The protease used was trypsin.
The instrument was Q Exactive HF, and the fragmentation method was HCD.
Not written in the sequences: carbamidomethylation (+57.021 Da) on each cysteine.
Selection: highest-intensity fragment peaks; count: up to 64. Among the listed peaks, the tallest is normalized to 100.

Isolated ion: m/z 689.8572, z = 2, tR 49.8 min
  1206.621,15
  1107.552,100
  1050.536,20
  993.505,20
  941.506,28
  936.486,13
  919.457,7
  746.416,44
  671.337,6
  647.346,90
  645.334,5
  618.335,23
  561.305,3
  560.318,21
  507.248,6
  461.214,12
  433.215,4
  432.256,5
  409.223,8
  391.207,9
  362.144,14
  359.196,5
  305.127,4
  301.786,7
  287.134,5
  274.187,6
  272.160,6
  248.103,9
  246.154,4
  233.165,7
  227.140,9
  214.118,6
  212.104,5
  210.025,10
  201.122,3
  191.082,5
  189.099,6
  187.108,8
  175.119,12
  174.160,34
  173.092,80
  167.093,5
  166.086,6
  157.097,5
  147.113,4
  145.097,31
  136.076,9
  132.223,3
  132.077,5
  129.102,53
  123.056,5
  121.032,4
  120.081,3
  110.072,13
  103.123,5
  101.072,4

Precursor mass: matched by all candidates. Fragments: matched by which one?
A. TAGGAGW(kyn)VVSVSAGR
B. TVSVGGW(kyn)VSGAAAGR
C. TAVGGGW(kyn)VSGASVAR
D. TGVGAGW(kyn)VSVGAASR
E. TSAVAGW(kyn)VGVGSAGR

Select C (TAVGGGW(kyn)VSGASVAR). Count of matched b and y ions: 4 for A, 2 for B, 13 for C, 6 for D and 2 for E.

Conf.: 90%
Matched peaks: 175.119 = y1 | 246.154 = y2 | 432.256 = y4 | 560.318 = y6 | 647.346 = y7 | 746.416 = y8 | 936.486 = y9 | 993.505 = y10 | 1050.536 = y11 | 1107.552 = y12 | 1206.621 = y13 | 173.092 = b2 | 272.160 = b3 | 919.457 = y9-NH3 | 145.097 = a2 | 129.102 = internal VG-CO | 157.097 = internal VG | 187.108 = internal VS | 214.118 = internal VGG | 248.103 = internal GW(kyn) | 362.144 = internal GGGW(kyn)